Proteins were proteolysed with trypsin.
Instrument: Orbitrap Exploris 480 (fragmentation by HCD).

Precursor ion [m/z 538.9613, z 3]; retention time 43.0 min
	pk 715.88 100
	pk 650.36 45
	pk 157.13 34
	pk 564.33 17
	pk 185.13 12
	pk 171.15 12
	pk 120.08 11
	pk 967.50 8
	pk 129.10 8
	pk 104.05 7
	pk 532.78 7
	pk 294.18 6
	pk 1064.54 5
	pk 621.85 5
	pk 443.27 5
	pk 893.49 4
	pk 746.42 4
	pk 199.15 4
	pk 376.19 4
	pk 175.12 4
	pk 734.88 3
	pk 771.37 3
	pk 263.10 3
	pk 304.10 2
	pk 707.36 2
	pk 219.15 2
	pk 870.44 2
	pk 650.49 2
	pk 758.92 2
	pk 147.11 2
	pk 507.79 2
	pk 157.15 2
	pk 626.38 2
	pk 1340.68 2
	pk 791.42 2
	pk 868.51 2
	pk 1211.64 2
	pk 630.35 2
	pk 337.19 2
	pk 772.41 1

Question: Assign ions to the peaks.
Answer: 175.12 y1 | 443.27 y7++ | 507.79 y8++ | 564.33 y9++ | 621.85 y10++ | 650.36 y11++ | 715.88 y12++ | 772.41 y13++ | 185.13 b2 | 626.38 y5-NH3 | 868.51 y7-NH3 | 707.36 y12-NH3++ | 157.13 a2 | 304.10 int MGD | 104.05 immonium M

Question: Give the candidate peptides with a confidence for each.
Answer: {"AIMGDLEELLRQAR": "99%"}

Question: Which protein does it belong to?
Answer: tRNA modification GTPase MnmE (mnmE, A0A1M6D2D5, Desulfofundulus thermosubterraneus), residues 201 to 214.